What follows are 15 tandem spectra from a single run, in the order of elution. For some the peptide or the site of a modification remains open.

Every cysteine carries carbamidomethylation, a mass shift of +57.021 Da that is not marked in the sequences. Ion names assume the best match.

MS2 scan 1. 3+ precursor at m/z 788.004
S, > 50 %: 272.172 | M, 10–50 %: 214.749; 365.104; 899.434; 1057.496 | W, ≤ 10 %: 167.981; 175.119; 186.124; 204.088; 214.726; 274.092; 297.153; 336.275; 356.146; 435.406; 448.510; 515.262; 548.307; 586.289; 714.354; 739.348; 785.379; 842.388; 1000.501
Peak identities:
* 175.12 = y1
* 272.17 = y2
* 515.26 = y4
* 586.29 = y5
* 714.35 = y6
* 785.38 = y7
* 899.43 = y9
* 1057.50 = y11
* 186.12 = internal-GK
Possible peptides:
  ASGKEEGGCGQDEGTGGAQAQDPR (0.90)
Species: Mus musculus | Residues whose order the peaks leave open: A1-E13, G14-T15, Q21-D22

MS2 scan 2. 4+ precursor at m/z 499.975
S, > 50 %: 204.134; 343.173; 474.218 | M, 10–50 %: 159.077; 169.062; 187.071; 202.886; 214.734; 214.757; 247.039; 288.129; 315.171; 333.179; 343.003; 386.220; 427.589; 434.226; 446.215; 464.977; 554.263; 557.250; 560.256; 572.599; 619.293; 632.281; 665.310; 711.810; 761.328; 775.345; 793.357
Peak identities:
* 204.13 = y2
* 333.18 = y3
* 434.23 = y4
* 793.36 = y7
* 554.26 = y10(2+)
* 711.81 = y13(2+)
* 343.17 = b3
* 474.22 = b4
* 288.13 = b5(2+)
* 632.28 = b6
* 761.33 = b7
* 775.35 = y7-18
* 557.25 = b5-18
* 315.17 = a3
* 446.22 = a4
* 159.08 = internal-TG
* 169.06 = internal-GE-18
* 187.07 = internal-GE
Possible peptides:
  RGEMTGEEGEKETETEGK (0.99)
Species: Mus musculus | Residues whose order the peaks leave open: R1-E3, G9-K11, E12-E14, G17-K18

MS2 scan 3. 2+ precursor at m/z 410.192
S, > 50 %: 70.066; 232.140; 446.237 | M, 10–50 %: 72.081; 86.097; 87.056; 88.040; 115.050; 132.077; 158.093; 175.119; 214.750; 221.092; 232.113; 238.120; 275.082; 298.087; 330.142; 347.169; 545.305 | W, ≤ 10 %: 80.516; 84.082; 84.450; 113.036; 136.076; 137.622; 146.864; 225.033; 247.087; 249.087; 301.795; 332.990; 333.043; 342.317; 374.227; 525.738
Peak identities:
* 175.12 = y1
* 232.14 = y2
* 347.17 = y3
* 446.24 = y4
* 545.31 = y5
* 275.08 = b2
* 158.09 = y1-17
* 330.14 = y3-17
* 87.06 = a1
* 247.09 = a2
* 72.08 = Imm-V
* 88.04 = Imm-D
Possible peptides:
  NCVVDGR (0.99)
Residues whose order the peaks leave open: N1-C2

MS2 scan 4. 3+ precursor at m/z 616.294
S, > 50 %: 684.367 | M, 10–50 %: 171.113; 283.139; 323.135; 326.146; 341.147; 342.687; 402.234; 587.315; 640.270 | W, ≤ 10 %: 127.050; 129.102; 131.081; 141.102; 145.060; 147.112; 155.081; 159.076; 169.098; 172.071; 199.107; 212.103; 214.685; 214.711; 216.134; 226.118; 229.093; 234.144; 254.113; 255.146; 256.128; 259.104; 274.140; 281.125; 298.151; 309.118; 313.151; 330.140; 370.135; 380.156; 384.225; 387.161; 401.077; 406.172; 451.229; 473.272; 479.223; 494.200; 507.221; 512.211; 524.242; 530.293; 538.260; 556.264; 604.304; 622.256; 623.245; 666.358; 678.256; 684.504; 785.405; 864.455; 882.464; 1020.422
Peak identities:
* 147.11 = y1
* 234.14 = y2
* 402.23 = y4
* 473.27 = y5
* 530.29 = y6
* 587.32 = y7
* 684.37 = y8
* 342.69 = y8(2+)
* 882.46 = y10
* 604.30 = y14(2+)
* 254.11 = b3
* 341.15 = b4
* 512.21 = b6
* 640.27 = b7
* 129.10 = y1-18
* 216.13 = y2-18
* 384.23 = y4-18
* 666.36 = y8-18
* 864.46 = y10-18
* 323.14 = b4-18
* 380.16 = b5-18
* 494.20 = b6-18
* 622.26 = b7-18
* 623.25 = b7-17
* 155.08 = a2
* 226.12 = a3
* 313.15 = a4
* 127.05 = internal-SG-18
* 131.08 = internal-AS-28
* 141.10 = internal-AP-28
* 145.06 = internal-SG
* 159.08 = internal-AS
* 169.10 = internal-AP
* 171.11 = internal-PT-28
* 172.07 = internal-GN
* 199.11 = internal-PT
* 212.10 = internal-NP
* 229.09 = internal-GGN
* 256.13 = internal-TPG
* 259.10 = internal-SGN
* 283.14 = internal-QPG
* 326.15 = internal-PGGN
* 330.14 = internal-ASGN
* 387.16 = internal-SGNQ
* 451.23 = internal-PGGAPA
* 524.24 = internal-PGGNPT
Possible peptides:
  [Gln->pyro-Glu]-QAASGNQPGGNPTPGGAPASK (0.99)
Species: Mus musculus | Residues whose order the peaks leave open: Q1-A3, G5-N6, P8-N11, P12-T13, P18-A19

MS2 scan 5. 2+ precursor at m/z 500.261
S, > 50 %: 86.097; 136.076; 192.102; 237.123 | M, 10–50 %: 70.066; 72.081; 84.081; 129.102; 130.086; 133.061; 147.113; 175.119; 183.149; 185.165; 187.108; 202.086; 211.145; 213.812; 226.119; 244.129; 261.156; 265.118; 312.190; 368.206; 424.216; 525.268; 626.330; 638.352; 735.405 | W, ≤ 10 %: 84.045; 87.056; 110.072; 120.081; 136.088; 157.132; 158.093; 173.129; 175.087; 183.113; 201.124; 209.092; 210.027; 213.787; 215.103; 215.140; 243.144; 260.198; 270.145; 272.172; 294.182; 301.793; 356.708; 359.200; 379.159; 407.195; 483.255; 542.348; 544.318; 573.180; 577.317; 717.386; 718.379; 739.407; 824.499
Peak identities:
* 147.11 = y1
* 261.16 = y2
* 424.22 = y3
* 525.27 = y4
* 638.35 = y5
* 735.41 = y6
* 368.21 = y6(2+)
* 265.12 = b2
* 129.10 = y1-18
* 130.09 = y1-17
* 243.14 = y2-18
* 244.13 = y2-17
* 407.20 = y3-17
* 718.38 = y6-17
* 359.20 = y6-18(2+)
* 237.12 = a2
* 183.15 = internal-PL-28
* 211.15 = internal-PL
* 215.14 = internal-LT
* 294.18 = internal-TPL-18
* 312.19 = internal-TPL
* 379.16 = internal-TYN
* 70.07 = Imm-P
* 84.08 = Imm-K-17
* 86.10 = Imm-L/I
* 87.06 = Imm-N
* 136.08 = Imm-Y
Possible peptides:
  YTPLTYNK (0.99)
Residues whose order the peaks leave open: Y1-T2

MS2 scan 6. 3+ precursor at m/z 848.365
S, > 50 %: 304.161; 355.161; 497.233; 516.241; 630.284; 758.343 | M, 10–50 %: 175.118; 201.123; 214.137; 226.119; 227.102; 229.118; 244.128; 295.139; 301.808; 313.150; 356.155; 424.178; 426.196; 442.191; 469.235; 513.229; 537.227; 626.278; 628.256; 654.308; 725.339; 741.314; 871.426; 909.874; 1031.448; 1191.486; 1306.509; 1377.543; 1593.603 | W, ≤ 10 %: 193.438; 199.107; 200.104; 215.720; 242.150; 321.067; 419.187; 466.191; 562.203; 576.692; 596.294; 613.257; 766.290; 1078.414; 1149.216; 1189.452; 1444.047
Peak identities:
* 175.12 = y1
* 304.16 = y2
* 419.19 = y3
* 516.24 = y4
* 630.28 = y5
* 758.34 = y6
* 871.43 = y7
* 1031.45 = y8
* 1191.49 = y9
* 1306.51 = y10
* 1377.54 = y11
* 1593.60 = y13
* 909.87 = y15(2+)
* 229.12 = b2
* 654.31 = b6
* 725.34 = b7
* 613.26 = y5-17
* 741.31 = y6-17
* 201.12 = a2
* 199.11 = internal-EP-28
* 200.10 = internal-QA
* 226.12 = internal-PQ
* 227.10 = internal-EP
* 242.15 = internal-LQ
* 295.14 = internal-PQS-18
* 313.15 = internal-PQS
* 321.07 = internal-CC
* 355.16 = internal-PEQ
* 426.20 = internal-PEQA
* 442.19 = internal-PQSE
* 497.23 = internal-PEQAA
* 513.23 = internal-PQSEA
* 628.26 = internal-PQSEAD
Possible peptides:
  VEPEQAAPQSEADCCLQNPDER (0.99)
Species: Mus musculus | Residues whose order the peaks leave open: V1-E2, P3-A6, P8-Q9, S10-E11

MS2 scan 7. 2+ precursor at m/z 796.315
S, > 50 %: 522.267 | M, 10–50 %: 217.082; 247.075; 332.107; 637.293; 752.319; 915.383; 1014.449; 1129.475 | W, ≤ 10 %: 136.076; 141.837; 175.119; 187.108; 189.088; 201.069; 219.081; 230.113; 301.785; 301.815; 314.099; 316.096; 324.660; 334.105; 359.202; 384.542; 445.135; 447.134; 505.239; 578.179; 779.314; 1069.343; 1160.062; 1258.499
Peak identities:
* 522.27 = y4
* 637.29 = y5
* 752.32 = y6
* 915.38 = y7
* 1014.45 = y8
* 1129.48 = y9
* 247.08 = b2
* 334.11 = b3
* 578.18 = b5
* 505.24 = y4-17
* 316.10 = b3-18
* 445.14 = b4-18
* 219.08 = a2
* 189.09 = internal-SE-28
* 217.08 = internal-SE
* 314.10 = internal-DSE-18
* 332.11 = internal-DSE
* 447.13 = internal-DSED
* 136.08 = Imm-Y
Possible peptides:
  MDSEDVYDDPSRY (0.99)
Species: Mus musculus | Residues whose order the peaks leave open: M1-D2, P10-Y13

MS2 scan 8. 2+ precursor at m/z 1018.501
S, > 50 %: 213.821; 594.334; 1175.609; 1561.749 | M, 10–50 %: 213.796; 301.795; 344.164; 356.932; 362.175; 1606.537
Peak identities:
* 594.33 = y5
* 1175.61 = y12
* 1561.75 = y15
* 362.18 = b3
* 344.16 = b3-18
Possible peptides:
  LTM[Oxidation]LPECPEGAGGLPPPQR (0.60)
  anything else (0.40)

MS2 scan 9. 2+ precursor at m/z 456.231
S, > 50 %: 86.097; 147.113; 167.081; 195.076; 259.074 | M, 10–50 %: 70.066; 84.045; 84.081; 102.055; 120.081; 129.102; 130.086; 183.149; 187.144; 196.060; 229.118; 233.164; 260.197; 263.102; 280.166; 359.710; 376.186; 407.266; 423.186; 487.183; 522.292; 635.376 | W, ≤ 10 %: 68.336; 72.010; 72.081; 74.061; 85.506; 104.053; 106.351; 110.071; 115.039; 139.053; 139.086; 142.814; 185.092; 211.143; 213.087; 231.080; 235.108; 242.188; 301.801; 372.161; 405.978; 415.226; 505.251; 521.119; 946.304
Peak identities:
* 147.11 = y1
* 260.20 = y2
* 407.27 = y3
* 522.29 = y4
* 635.38 = y5
* 129.10 = y1-18
* 130.09 = y1-17
* 242.19 = y2-18
* 213.09 = b2-64
* 259.07 = b2-18
* 372.16 = b3-18
* 487.18 = b4-18
* 102.06 = a1
* 229.12 = internal-LD
* 235.11 = internal-DF-28
* 263.10 = internal-DF
* 376.19 = internal-LDF
* 84.05 = Imm-E-18
* 84.08 = Imm-K-17
* 86.10 = Imm-L/I
* 104.05 = Imm-M
* 120.08 = Imm-F
Possible peptides:
  EM[Oxidation]LDFLK (0.98)
Residues whose order the peaks leave open: E1-M2

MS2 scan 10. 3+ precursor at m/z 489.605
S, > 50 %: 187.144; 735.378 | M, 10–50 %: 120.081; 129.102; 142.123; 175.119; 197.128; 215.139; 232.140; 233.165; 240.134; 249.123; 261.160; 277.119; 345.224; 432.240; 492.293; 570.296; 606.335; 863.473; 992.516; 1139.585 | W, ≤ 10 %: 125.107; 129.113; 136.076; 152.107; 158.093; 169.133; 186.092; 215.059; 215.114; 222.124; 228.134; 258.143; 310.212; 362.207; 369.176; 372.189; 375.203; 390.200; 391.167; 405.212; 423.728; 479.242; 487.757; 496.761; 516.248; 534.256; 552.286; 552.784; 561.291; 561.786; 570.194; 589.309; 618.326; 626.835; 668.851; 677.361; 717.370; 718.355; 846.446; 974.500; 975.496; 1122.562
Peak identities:
* 175.12 = y1
* 232.14 = y2
* 345.22 = y3
* 492.29 = y4
* 606.34 = y5
* 735.38 = y6
* 863.47 = y7
* 432.24 = y7(2+)
* 992.52 = y8
* 496.76 = y8(2+)
* 1139.59 = y9
* 570.30 = y9(2+)
* 626.84 = y10(2+)
* 677.36 = y11(2+)
* 215.14 = b2
* 158.09 = y1-17
* 215.11 = y2-17
* 589.31 = y5-17
* 717.37 = y6-18
* 718.36 = y6-17
* 846.45 = y7-17
* 423.73 = y7-17(2+)
* 974.50 = y8-18
* 487.76 = y8-18(2+)
* 561.29 = y9-18(2+)
* 668.85 = y11-17(2+)
* 197.13 = b2-18
* 310.21 = b3-18
* 552.78 = b9-18(2+)
* 187.14 = a2
* 233.17 = internal-IF-28
* 240.13 = internal-EK-18
* 249.12 = internal-FE-28
* 258.14 = internal-EK
* 261.16 = internal-IF
* 277.12 = internal-FE
* 362.21 = internal-TIF
* 372.19 = internal-KEN
* 375.20 = internal-NFI
* 390.20 = internal-IFE
* 405.21 = internal-FEK
* 534.26 = internal-FEKE
* 120.08 = Imm-F
* 129.11 = Imm-R
* 975.50 = y8-18 M+1
Possible peptides:
  ITIFEKENFIGR (0.99)
Residues whose order the peaks leave open: none

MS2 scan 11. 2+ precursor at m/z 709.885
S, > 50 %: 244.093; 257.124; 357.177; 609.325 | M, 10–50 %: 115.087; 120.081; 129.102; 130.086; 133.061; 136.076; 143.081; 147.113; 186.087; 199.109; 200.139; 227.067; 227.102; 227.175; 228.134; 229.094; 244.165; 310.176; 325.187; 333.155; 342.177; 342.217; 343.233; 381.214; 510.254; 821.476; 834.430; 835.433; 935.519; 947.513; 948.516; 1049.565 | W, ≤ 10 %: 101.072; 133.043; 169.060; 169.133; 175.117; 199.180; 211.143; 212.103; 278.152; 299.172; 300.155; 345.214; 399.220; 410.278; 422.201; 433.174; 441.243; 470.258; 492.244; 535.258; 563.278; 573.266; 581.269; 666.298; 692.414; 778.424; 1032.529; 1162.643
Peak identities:
* 147.11 = y1
* 310.18 = y2
* 381.21 = y3
* 510.25 = y4
* 609.33 = y5
* 821.48 = y7
* 935.52 = y8
* 1049.57 = y9
* 1162.64 = y10
* 143.08 = b2
* 257.12 = b3
* 129.10 = y1-18
* 130.09 = y1-17
* 492.24 = y4-18
* 1032.53 = y9-17
* 581.27 = b6-17
* 115.09 = a2
* 299.17 = internal-ANL
* 300.16 = internal-VEA
* 342.18 = internal-NLN
* 441.24 = internal-NNLV
* 136.08 = Imm-Y
Possible peptides:
  AANLNNLVVEAYK (0.99)
Species: Mus musculus | Residues whose order the peaks leave open: L7-V8
Probably co-isolated: DQLLLGPTYATPK, 2+, precursor 708.89. Ions: b2 244.09, y2 244.17, y3 345.21, b3 357.18, b4 470.26, y8 834.43, y9 947.51

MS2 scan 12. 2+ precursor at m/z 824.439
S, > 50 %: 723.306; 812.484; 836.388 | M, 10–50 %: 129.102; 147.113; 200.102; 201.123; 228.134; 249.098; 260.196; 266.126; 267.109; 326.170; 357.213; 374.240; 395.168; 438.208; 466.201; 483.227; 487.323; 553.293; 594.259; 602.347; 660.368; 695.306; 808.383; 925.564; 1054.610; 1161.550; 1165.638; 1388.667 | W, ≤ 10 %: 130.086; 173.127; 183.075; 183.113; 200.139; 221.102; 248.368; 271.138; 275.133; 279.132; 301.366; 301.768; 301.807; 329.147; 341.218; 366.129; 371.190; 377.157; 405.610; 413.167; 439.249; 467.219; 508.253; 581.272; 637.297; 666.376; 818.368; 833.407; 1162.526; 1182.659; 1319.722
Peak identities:
* 147.11 = y1
* 260.20 = y2
* 374.24 = y3
* 487.32 = y4
* 602.35 = y5
* 812.48 = y7
* 925.56 = y8
* 1054.61 = y9
* 1182.66 = y10
* 1319.72 = y11
* 660.37 = y11(2+)
* 200.10 = b2
* 329.15 = b3
* 466.20 = b4
* 594.26 = b5
* 723.31 = b6
* 836.39 = b7
* 467.22 = b8(2+)
* 1161.55 = b10
* 581.27 = b10(2+)
* 1388.67 = b12
* 129.10 = y1-18
* 130.09 = y1-17
* 357.21 = y3-17
* 1165.64 = y10-17
* 183.08 = b2-17
* 818.37 = b7-18
* 438.21 = a4
* 695.31 = a6
* 200.14 = internal-LN-28
* 228.13 = internal-LN
* 249.10 = internal-EH-18
* 266.13 = internal-HQ
* 267.11 = internal-EH
* 326.17 = internal-PLD
* 341.22 = internal-LNL
* 371.19 = internal-QEL
* 377.16 = internal-QEH-18
* 395.17 = internal-QEH
* 508.25 = internal-HQEL
* 553.29 = internal-PLDLN
* 666.38 = internal-PLDLNL
Possible peptides:
  AQEHQELPLDLNLK (0.99)
Species: Mus musculus | Residues whose order the peaks leave open: A1-Q2

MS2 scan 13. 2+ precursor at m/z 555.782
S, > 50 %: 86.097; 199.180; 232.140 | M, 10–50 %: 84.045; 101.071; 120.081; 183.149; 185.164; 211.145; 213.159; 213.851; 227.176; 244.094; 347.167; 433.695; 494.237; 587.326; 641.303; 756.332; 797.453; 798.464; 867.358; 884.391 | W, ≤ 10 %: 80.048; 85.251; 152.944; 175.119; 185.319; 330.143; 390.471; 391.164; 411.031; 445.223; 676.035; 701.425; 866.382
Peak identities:
* 175.12 = y1
* 232.14 = y2
* 347.17 = y3
* 494.24 = y4
* 641.30 = y5
* 756.33 = y6
* 884.39 = y7
* 227.18 = b2
* 330.14 = y3-17
* 866.38 = y7-18
* 867.36 = y7-17
* 433.70 = y7-18(2+)
* 199.18 = a2
* 244.09 = internal-QD
* 391.16 = internal-QDF
* 84.05 = Imm-Q-17
* 86.10 = Imm-L/I
* 101.07 = Imm-Q
* 120.08 = Imm-F
Possible peptides:
  LLQDFFDGR (0.99)
Species: Bos taurus | Residues whose order the peaks leave open: none

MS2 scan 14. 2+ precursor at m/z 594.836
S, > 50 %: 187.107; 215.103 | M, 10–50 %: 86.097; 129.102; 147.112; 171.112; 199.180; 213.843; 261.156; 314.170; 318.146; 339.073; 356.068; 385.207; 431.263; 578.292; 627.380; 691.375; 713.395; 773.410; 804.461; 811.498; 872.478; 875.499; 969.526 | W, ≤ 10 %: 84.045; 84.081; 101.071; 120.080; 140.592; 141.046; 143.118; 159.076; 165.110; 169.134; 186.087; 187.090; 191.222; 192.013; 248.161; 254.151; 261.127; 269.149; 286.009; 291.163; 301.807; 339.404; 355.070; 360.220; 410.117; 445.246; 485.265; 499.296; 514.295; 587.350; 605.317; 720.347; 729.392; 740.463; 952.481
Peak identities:
* 147.11 = y1
* 261.16 = y2
* 360.22 = y3
* 431.26 = y4
* 578.29 = y5
* 691.38 = y6
* 804.46 = y7
* 875.50 = y8
* 215.10 = b2
* 314.17 = b3
* 385.21 = b4
* 129.10 = y1-18
* 514.30 = y5-64
* 627.38 = y6-64
* 740.46 = y7-64
* 811.50 = y8-64
* 187.11 = a2
* 143.12 = internal-VA-28
* 171.11 = internal-VA
* 261.13 = internal-IM[Oxidation]
* 318.15 = internal-M[Oxidation]AV
* 445.25 = internal-AIIM[Oxidation]
* 84.08 = Imm-K-17
* 86.10 = Imm-L/I
Possible peptides:
  DVVAIIM[Oxidation]AVNK (0.99)
Residues whose order the peaks leave open: D1-V2

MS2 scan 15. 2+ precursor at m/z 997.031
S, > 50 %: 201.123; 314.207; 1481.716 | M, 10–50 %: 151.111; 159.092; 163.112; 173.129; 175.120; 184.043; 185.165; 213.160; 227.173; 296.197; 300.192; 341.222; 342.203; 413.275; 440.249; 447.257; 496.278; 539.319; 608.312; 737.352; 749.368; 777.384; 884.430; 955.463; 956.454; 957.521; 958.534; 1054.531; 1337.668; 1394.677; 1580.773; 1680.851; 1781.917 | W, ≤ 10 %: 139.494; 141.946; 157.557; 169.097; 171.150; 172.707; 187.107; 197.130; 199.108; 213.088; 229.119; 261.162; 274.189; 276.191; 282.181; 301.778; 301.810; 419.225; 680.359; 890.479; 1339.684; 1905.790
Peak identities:
* 175.12 = y1
* 608.31 = y5
* 737.35 = y6
* 884.43 = y7
* 955.46 = y8
* 1054.53 = y9
* 1337.67 = y11
* 1394.68 = y12
* 1481.72 = y13
* 1580.77 = y14
* 201.12 = b2
* 314.21 = b3
* 413.28 = b4
* 296.20 = b3-18
* 173.13 = a2
* 169.10 = internal-VS-18
* 185.17 = internal-IV-28
* 187.11 = internal-VS
* 213.16 = internal-IV
* 227.17 = internal-LI
* 159.09 = Imm-W
Possible peptides:
  SLIVVSGPWVAFEQSAFR (0.99)
Species: Mus musculus | Residues whose order the peaks leave open: S1-L2, P8-W9, Q14-F17

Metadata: The study covers Bos taurus and Mus musculus. Sample details: material: retina serial section; section number: 1. Proteins were cut into peptides with trypsin. Recorded with HCD fragmentation (instrument: Q Exactive HF).